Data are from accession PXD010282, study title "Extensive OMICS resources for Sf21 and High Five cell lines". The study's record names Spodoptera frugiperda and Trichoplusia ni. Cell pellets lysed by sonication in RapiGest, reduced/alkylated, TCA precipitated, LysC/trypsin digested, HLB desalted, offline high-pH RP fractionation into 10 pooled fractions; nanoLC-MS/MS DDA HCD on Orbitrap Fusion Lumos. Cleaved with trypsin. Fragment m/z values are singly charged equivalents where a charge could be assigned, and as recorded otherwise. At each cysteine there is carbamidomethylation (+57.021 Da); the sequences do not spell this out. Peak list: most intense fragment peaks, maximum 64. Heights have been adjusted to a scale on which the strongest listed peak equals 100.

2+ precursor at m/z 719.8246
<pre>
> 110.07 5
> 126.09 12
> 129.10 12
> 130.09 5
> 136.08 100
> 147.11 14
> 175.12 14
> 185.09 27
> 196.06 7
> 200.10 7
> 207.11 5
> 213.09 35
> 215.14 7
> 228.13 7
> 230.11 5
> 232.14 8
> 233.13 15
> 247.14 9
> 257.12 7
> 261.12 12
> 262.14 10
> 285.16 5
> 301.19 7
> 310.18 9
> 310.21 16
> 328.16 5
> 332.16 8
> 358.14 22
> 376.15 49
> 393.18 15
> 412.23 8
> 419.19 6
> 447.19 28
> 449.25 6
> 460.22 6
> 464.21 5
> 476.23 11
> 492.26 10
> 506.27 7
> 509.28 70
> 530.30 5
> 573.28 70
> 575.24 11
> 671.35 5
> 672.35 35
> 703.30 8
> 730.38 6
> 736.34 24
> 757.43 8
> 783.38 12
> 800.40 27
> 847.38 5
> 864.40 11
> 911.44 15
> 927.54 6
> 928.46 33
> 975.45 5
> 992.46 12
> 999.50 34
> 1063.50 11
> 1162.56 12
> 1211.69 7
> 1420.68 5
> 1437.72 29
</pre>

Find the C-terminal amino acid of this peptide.
Arginine (R).

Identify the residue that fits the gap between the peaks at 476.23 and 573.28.
With a residue mass of 97.05, proline (P) matches the gap of 97.05.

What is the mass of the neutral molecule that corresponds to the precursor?
1437.635 Da, from (m/z − 1.00728) × 2.

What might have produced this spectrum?
DPYAQQYPPM(ox)GR
How sure: 0.99
Other contenders: none

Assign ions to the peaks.
- 175.12: y1
- 232.14: y2
- 476.23: y4
- 573.28: y5
- 736.34: y6
- 864.40: y7
- 992.46: y8
- 1063.50: y9
- 213.09: b2
- 376.15: b3
- 447.19: b4
- 575.24: b5
- 703.30: b6
- 412.23: y4-CH4SO
- 509.28: y5-CH4SO
- 672.35: y6-CH4SO
- 800.40: y7-CH4SO
- 847.38: y7-NH3
- 928.46: y8-CH4SO
- 999.50: y9-CH4SO
- 1162.56: y10-CH4SO
- 358.14: b3-H2O
- 185.09: a2
- 419.19: a4
- 200.10: internal AQ
- 233.13: internal PY-CO
- 257.12: internal QQ
- 261.12: internal PY
- 328.16: internal AQQ
- 332.16: internal PYA
- 460.22: internal PYAQ
- 136.08: imm(Y)

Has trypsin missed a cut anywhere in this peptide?
None were missed.

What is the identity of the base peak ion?
m/z 136.08 is imm(Y): the immonium ion of tyrosine.

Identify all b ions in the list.
b2, b3, b4, b5 and b6.